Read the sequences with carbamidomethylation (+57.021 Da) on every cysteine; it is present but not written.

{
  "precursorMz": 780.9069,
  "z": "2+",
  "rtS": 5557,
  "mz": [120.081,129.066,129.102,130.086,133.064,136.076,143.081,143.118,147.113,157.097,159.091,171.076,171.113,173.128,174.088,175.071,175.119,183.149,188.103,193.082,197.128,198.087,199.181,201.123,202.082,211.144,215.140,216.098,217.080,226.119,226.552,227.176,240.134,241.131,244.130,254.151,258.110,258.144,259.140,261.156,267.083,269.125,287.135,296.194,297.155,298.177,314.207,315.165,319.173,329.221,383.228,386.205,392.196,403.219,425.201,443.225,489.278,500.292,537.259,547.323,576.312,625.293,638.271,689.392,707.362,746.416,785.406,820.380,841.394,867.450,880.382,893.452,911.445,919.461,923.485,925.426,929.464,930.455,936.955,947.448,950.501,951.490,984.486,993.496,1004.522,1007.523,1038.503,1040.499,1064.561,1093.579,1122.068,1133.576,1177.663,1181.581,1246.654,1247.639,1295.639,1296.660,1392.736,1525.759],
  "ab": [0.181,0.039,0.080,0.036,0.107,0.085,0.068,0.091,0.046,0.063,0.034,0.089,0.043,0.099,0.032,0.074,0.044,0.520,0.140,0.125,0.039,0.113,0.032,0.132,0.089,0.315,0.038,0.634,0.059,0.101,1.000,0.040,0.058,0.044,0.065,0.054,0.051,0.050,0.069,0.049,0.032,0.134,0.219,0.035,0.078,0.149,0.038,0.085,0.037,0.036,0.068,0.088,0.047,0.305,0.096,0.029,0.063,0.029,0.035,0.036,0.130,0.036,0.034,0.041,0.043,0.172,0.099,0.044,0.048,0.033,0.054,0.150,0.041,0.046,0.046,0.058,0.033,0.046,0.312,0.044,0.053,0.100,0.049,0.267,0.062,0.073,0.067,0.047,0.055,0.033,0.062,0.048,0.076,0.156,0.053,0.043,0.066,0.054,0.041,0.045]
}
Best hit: NSILESLQNAVMNK
Reliability: 0.90
Modified residues: none | Chemical formula: C65H113N19O23S | Calculated monoisotopic mass: 1559.7977 Da | Precursor mass error: +1.0 ppm | Explained intensity: 8% | Bond coverage: 7 of 13 | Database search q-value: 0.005 | Protein's organism: Fervidobacterium changbaicum | Neutral mass: 1559.799 Da
What each peak is:
* 129.102 = y1-H2O
* 130.086 = y1-NH3
* 147.113 = y1
* 174.088 = a2
* 202.082 = b2
* 244.130 = y2-NH3
* 261.156 = y2
* 297.155 = b3-H2O
* 315.165 = b3
* 392.196 = y3
* 867.450 = b8-H2O
* 1004.522 = y9
* 1133.576 = y10
* 1246.654 = y11

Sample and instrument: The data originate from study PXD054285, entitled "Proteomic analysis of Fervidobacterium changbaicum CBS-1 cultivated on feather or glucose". organism=Fervidobacterium changbaicum. Experimental condition: strain: CBS-1; genome: CP026721. Digestion protease: trypsin. The data come from Orbitrap Exploris 480.